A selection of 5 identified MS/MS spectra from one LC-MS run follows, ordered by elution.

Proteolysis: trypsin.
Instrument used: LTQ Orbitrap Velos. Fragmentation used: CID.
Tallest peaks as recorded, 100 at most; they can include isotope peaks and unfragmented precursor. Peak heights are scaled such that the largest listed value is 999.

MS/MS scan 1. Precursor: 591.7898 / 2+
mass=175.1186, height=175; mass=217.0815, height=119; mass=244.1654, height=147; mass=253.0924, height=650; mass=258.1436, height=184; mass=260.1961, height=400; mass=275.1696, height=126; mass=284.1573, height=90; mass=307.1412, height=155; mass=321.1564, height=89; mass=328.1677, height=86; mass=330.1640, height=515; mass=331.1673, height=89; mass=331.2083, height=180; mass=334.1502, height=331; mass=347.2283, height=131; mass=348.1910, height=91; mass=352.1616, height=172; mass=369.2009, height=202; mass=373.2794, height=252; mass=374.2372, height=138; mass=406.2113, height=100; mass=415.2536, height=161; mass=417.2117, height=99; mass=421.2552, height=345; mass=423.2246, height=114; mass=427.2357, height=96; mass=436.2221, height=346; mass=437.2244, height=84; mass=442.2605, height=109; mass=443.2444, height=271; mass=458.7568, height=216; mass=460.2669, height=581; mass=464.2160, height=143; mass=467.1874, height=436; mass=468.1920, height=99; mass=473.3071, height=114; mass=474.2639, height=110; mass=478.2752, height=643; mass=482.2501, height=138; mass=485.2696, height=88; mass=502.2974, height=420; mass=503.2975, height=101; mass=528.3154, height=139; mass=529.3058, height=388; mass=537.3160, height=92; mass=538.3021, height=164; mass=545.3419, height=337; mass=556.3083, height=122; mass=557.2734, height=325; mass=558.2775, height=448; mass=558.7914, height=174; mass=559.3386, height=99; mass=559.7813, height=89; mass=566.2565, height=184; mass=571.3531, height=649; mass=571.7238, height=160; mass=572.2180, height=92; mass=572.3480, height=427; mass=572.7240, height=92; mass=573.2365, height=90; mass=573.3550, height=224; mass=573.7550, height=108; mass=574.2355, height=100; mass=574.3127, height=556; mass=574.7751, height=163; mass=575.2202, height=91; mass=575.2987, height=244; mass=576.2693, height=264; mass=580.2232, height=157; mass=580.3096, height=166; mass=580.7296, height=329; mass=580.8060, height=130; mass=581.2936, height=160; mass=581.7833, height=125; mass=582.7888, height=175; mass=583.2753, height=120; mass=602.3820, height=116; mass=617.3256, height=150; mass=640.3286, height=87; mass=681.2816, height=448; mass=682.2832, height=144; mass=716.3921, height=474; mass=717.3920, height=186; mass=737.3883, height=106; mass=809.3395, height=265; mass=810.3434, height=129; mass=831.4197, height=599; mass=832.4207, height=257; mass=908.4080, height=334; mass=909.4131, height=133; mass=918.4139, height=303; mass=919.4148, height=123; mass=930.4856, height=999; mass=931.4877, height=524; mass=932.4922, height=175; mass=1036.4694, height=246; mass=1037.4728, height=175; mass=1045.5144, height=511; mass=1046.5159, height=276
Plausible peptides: {"HN[Deamidated]VDVN[Deamidated]QVQK": "very high, 99%"}
Modified residues: deamidation on N2 and deamidation on N6; Bonds covered: 9 of 9; Order not shown by the fragments: none
Assignments:
ion	m/z
y(2) +QK	275.1696
y(3) +V	374.2372
y(4) +Q	502.2974
y(5) +N[Deamidated]	617.3256
y(6) +V	716.3921
y(7) +D	831.4197
y(8) +V	930.4856
y(9) +N[Deamidated]	1045.5144
b(2) +HN[Deamidated]	253.0924
b(3) +V	352.1616
b(4) +D	467.1874
b(5) +V	566.2565
b(6) +N[Deamidated]	681.2816
b(7) +Q	809.3395
b(8) +V	908.4080
b(9) +Q	1036.4694
y(2)-NH3	258.1436
y(4)-NH3	485.2696
b(3)-H2O	334.1502
p-H2O++	582.7888
p-NH3++	583.2753
b(4) 13C	468.1920
y(4) 13C	503.2975
b(6) 13C	682.2832
y(6) 13C	717.3920
b(7) 13C	810.3434
y(7) 13C	832.4207
b(8) 13C	909.4131
y(8) 13C	931.4877
y(8) 13C2	932.4922
b(9) 13C	1037.4728
y(9) 13C	1046.5159

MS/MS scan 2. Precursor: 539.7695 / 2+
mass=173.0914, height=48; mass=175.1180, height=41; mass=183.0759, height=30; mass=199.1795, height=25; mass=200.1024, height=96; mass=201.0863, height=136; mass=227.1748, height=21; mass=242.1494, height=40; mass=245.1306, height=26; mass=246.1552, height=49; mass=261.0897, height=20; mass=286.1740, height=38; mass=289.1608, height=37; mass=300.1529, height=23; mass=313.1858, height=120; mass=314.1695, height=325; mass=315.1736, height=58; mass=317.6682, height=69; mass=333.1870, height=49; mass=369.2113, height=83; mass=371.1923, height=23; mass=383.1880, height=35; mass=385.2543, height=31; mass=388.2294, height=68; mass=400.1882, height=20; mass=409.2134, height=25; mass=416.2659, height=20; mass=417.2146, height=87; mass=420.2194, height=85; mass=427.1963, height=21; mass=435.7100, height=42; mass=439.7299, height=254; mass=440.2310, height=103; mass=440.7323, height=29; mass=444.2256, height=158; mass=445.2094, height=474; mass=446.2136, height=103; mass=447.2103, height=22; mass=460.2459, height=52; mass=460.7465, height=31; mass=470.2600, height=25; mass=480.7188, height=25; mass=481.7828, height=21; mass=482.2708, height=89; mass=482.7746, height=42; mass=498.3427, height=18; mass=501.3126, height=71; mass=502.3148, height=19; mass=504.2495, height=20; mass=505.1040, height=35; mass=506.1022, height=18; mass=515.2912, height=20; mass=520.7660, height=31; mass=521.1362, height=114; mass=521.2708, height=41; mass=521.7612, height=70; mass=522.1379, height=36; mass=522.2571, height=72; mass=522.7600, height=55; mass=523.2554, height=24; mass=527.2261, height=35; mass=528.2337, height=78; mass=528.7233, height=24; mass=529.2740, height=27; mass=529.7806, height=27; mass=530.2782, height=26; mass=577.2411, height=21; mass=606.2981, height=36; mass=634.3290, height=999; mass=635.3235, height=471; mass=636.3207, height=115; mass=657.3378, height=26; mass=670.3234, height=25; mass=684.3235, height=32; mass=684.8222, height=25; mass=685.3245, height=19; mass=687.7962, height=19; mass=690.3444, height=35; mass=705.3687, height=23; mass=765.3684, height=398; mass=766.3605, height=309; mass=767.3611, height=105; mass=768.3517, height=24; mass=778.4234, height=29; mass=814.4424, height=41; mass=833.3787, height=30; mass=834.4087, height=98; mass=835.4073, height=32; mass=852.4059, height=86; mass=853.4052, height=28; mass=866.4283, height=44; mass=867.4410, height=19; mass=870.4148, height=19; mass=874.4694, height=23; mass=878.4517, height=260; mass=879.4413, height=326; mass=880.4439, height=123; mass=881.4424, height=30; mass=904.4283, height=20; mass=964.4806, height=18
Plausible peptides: {"AQ[Deamidated]IMPQYAR": "very high, 99%"}
Modified residues: deamidation on Q2; Bonds covered: 7 of 8; Order not shown by the fragments: P5-Q6
Assignments:
ion	m/z
y(1) +R	175.1180
y(2) +A	246.1552
y(3) +Y	409.2134
y(5) +PQ	634.3290
y(5)++	317.6682
y(6) +M	765.3684
y(6)++	383.1880
y(7) +I	878.4517
y(7)++	439.7299
y(8)++ +Q[Deamidated]	504.2495
b(2) +AQ[Deamidated]	201.0863
b(3) +I	314.1695
b(4) +M	445.2094
b(6) +PQ	670.3234
b(7) +Y	833.3787
b(8) +A	904.4283
b(2)-H2O	183.0759
b(4)-H2O	427.1963
a(2)	173.0914
a(3)	286.1740
a(4)	417.2146
internal IM	245.1306
b(3) 13C	315.1736
y(7)++ 13C	440.2310
y(7)++ 13C2	440.7323
b(4) 13C	446.2136

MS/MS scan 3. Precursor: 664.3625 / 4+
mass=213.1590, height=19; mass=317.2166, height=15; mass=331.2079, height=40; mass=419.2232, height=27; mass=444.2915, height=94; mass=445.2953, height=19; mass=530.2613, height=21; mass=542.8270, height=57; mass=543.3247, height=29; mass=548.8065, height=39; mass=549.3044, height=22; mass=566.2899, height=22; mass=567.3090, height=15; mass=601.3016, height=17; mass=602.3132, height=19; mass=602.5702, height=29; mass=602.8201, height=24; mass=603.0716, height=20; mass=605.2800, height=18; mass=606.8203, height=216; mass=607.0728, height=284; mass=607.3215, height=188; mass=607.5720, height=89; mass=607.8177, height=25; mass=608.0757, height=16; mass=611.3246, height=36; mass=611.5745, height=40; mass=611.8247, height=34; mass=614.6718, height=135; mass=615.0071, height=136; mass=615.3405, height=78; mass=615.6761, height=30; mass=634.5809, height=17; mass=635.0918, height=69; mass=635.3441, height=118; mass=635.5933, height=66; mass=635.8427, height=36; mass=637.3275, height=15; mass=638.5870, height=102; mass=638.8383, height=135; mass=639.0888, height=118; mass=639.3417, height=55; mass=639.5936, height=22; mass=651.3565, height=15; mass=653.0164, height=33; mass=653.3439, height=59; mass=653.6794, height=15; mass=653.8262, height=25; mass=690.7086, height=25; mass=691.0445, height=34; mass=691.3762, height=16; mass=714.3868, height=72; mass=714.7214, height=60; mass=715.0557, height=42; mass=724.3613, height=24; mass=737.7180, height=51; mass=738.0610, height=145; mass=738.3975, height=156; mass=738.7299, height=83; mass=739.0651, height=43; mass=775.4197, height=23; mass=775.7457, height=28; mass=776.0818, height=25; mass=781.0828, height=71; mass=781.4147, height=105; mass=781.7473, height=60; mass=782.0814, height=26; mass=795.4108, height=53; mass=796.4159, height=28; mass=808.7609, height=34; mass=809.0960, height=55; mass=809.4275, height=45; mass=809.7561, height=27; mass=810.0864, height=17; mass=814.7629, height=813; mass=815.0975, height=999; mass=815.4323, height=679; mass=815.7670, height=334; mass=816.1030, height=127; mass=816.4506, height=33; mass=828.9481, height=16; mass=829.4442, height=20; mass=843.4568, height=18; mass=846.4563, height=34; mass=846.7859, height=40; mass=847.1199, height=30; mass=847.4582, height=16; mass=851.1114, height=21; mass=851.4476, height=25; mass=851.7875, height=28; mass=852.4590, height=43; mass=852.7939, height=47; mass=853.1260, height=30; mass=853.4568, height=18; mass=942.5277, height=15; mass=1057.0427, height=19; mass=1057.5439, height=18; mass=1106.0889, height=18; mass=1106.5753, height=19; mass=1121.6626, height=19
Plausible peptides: {"VLTEAAIN[Deamidated]GKTDDLQGLKENVIVGR": "high, 85%", "VLTEAAINGKTDDLQ[Deamidated]GLKENVIVGR": "very low, 5%"}
These differ only in where the modification sits.
Modified residues: deamidation on N8; Bonds covered: 12 of 24; Order not shown by the fragments: G9-K10, T11-Q15, G16-V21, V23-R25
Assignments for the leading candidate:
ion	m/z
y(3) +VGR	331.2079
y(4) +I	444.2915
y(10)++	542.8270
y(15)++	828.9481
y(17)+++ +GK	614.6718
y(18)+++ +N[Deamidated]	653.0164
y(19)+++ +I	690.7086
y(20)+++ +A	714.3868
y(21)+++ +A	738.0610
y(22)+++ +E	781.0828
y(23)+++ +T	814.7629
y(23)++++	611.3246
y(24)+++ +L	852.4590
y(24)++++	639.5936
b(2) +VL	213.1590
b(21)++	1106.0889
b(21)+++	737.7180
b(22)+++ +I	775.4197
b(6)-H2O	567.3090
b(8)-H2O	795.4108
y(4) 13C	445.2953
y(10)++ 13C	543.3247
y(23)++++ 13C	611.5745
y(23)++++ 13C2	611.8247
y(17)+++ 13C	615.0071
y(17)+++ 13C2	615.3405
y(17)+++ 13C3	615.6761
y(19)+++ 13C	691.0445
y(19)+++ 13C2	691.3762
y(20)+++ 13C	714.7214
y(20)+++ 13C2	715.0557
y(21)+++ 13C	738.3975
y(21)+++ 13C2	738.7299
y(21)+++ 13C3	739.0651
y(22)+++ 13C	781.4147
y(22)+++ 13C2	781.7473
y(22)+++ 13C3	782.0814
b(8)-H2O 13C	796.4159
y(23)+++ 13C	815.0975
y(23)+++ 13C2	815.4323
y(23)+++ 13C3	815.7670
y(15)++ 13C	829.4442
y(24)+++ 13C	852.7939
y(24)+++ 13C2	853.1260
y(24)+++ 13C3	853.4568

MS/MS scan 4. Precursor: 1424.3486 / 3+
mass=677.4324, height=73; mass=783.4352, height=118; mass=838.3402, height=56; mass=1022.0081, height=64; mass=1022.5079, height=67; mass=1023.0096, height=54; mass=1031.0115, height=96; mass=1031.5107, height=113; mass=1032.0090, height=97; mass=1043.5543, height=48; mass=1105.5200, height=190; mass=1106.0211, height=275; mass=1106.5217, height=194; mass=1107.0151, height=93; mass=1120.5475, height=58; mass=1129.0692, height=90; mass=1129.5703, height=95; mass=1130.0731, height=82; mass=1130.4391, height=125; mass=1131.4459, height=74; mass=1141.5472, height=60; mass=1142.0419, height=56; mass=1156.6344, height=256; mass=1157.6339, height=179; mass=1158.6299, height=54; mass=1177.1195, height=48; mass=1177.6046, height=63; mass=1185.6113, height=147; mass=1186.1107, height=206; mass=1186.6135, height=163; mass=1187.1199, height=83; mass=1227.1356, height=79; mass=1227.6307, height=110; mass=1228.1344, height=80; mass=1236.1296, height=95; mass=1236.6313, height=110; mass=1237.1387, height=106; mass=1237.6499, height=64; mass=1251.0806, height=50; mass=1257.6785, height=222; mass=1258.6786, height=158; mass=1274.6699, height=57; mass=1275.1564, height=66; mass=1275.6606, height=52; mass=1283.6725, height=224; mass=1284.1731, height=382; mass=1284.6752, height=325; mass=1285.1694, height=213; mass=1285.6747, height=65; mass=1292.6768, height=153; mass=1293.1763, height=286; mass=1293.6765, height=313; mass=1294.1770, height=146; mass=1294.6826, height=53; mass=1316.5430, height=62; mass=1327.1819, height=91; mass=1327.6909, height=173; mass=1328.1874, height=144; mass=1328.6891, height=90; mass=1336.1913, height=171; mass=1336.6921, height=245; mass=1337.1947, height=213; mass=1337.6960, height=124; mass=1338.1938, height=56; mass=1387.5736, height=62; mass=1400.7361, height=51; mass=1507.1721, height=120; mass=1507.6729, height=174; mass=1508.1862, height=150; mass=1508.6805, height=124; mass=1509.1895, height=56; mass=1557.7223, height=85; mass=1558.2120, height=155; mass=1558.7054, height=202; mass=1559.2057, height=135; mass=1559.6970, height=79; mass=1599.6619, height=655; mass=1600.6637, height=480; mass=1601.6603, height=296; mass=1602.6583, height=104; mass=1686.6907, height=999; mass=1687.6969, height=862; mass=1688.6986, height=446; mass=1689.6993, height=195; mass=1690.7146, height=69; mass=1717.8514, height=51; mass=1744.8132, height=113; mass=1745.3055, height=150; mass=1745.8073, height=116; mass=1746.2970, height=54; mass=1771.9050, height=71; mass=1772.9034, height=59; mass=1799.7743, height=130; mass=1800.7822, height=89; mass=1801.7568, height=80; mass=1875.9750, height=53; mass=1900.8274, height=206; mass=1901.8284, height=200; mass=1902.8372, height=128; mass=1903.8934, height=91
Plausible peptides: {"VLGEDRIPYITPCSQVMSAPVLTISPDASVYEAQDMMDK selected as M+1": "very high, 99%"}
Modified residues: none; Bonds covered: 15 of 38; Order not shown by the fragments: V1-I7, P8-Y9, P12-V16, M17-A19, P20-V21, P26-D27, S29-V30, Y31-E32, A33-K39
Assignments:
ion	m/z
y(7)	838.3402
y(9) +YE	1130.4391
y(11) +SV	1316.5430
y(12) +A	1387.5736
y(14) +PD	1599.6619
y(15) +S	1686.6907
y(16) +I	1799.7743
y(17) +T	1900.8274
y(20)++ +PVL	1105.5200
y(28)++	1507.1721
y(29)++ +T	1557.7223
b(7)	783.4352
b(9) +PY	1043.5543
b(10) +I	1156.6344
b(11) +T	1257.6785
b(16)	1771.9050
b(19)++ +MSA	1031.0115
b(21)++ +PV	1129.0692
b(22)++ +L	1185.6113
b(23)++ +T	1236.1296
b(24)++ +I	1292.6768
b(25)++ +S	1336.1913
b(19)-H2O++	1022.0081
b(21)-NH3++	1120.5475
b(23)-H2O++	1227.1356
b(24)-H2O++	1283.6725
b(25)-H2O++	1327.1819
b(25)-NH3++	1327.6909
b(19)-H2O++ 13C	1022.5079
b(19)-H2O++ 13C2	1023.0096
b(19)++ 13C	1031.5107
b(19)++ 13C2	1032.0090
y(20)++ 13C	1106.0211
y(20)++ 13C2	1106.5217
y(20)++ 13C3	1107.0151
b(21)++ 13C	1129.5703
b(21)++ 13C2	1130.0731
y(9) 13C	1131.4459
b(10) 13C	1157.6339
b(10) 13C2	1158.6299
b(22)++ 13C	1186.1107
b(22)++ 13C2	1186.6135
b(22)++ 13C3	1187.1199
b(23)-H2O++ 13C	1227.6307
b(23)-H2O++ 13C2	1228.1344
b(23)++ 13C	1236.6313
b(23)++ 13C2	1237.1387
b(23)++ 13C3	1237.6499
b(11) 13C	1258.6786
b(24)-H2O++ 13C	1284.1731
b(24)-H2O++ 13C2	1284.6752
b(24)-H2O++ 13C3	1285.1694
b(24)++ 13C	1293.1763
b(24)++ 13C2	1293.6765
b(24)++ 13C3	1294.1770
b(25)-NH3++ 13C	1328.1874
b(25)-NH3++ 13C2	1328.6891
b(25)++ 13C	1336.6921
b(25)++ 13C2	1337.1947
b(25)++ 13C3	1337.6960
y(28)++ 13C	1507.6729
y(28)++ 13C2	1508.1862
y(28)++ 13C3	1508.6805
y(29)++ 13C	1558.2120
y(29)++ 13C2	1558.7054
y(29)++ 13C3	1559.2057
y(14) 13C	1600.6637
y(14) 13C2	1601.6603
y(14) 13C3	1602.6583
y(15) 13C	1687.6969
y(15) 13C2	1688.6986
y(15) 13C3	1689.6993
b(16) 13C	1772.9034
y(16) 13C	1800.7822
y(17) 13C	1901.8284
y(17) 13C2	1902.8372

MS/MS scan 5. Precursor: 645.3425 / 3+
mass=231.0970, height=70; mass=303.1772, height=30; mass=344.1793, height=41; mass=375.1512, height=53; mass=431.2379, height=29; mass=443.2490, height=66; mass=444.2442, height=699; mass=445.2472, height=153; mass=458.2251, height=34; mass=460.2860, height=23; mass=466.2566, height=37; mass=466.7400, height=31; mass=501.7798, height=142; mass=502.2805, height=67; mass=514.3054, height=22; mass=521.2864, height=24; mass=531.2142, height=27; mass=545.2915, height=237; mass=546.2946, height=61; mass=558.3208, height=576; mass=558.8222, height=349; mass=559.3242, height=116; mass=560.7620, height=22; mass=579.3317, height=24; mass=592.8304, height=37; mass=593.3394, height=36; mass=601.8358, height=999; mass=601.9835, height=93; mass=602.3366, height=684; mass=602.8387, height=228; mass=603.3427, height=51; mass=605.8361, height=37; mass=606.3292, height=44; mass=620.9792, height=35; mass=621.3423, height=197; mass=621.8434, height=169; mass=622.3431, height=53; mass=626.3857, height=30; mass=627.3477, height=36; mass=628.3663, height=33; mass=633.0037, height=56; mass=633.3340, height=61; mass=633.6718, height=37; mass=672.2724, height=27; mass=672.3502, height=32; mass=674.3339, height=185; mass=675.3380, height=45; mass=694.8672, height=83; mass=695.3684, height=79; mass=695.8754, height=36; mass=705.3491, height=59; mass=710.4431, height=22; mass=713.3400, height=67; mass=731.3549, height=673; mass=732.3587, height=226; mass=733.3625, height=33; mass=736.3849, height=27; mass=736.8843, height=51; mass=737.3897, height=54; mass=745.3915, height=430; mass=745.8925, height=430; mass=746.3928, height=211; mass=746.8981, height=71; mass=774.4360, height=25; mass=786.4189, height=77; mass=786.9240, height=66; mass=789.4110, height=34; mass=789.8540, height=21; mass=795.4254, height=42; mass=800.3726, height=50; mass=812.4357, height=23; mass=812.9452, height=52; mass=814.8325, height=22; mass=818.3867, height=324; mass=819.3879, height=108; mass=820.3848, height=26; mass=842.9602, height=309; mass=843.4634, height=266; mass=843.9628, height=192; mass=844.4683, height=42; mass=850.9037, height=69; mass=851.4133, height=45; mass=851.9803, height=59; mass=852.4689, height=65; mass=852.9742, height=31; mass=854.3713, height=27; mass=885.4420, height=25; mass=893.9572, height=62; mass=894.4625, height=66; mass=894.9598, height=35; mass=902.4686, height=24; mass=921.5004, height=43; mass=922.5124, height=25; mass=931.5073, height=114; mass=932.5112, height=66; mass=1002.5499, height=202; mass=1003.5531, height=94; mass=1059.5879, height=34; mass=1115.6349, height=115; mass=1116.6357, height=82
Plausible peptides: {"TELVDFLLALSGETPAEK selected as M+1": "very high, 99%"}
Modified residues: none; Bonds covered: 11 of 17; Order not shown by the fragments: T1-E2, D5-F6, P15-K18
Assignments:
ion	m/z
y(4)	444.2442
y(5) +T	545.2915
y(6) +E	674.3339
y(7) +G	731.3549
y(8) +S	818.3867
y(14)++	745.8925
y(15)++ +V	795.4254
b(2) +TE	231.0970
b(3) +L	344.1793
b(4) +V	443.2490
b(6) +DF	705.3491
b(8) +LL	931.5073
b(9) +A	1002.5499
b(10) +L	1115.6349
y(7)-H2O	713.3400
y(8)-H2O	800.3726
y(12)-H2O++	605.8361
y(12)-NH3++	606.3292
y(14)-H2O++	736.8843
y(15)-H2O++	786.4189
y(16)-H2O++	842.9602
internal SGET	375.1512
y(4) 13C	445.2472
y(5) 13C	546.2946
y(6) 13C	675.3380
y(7) 13C	732.3587
y(7) 13C2	733.3625
y(14)-H2O++ 13C	737.3897
y(14)++ 13C	746.3928
y(14)++ 13C2	746.8981
y(15)-H2O++ 13C	786.9240
y(8) 13C	819.3879
y(8) 13C2	820.3848
y(16)-H2O++ 13C	843.4634
y(16)-H2O++ 13C2	843.9628
y(16)-H2O++ 13C3	844.4683
b(8) 13C	932.5112
b(9) 13C	1003.5531
b(10) 13C	1116.6357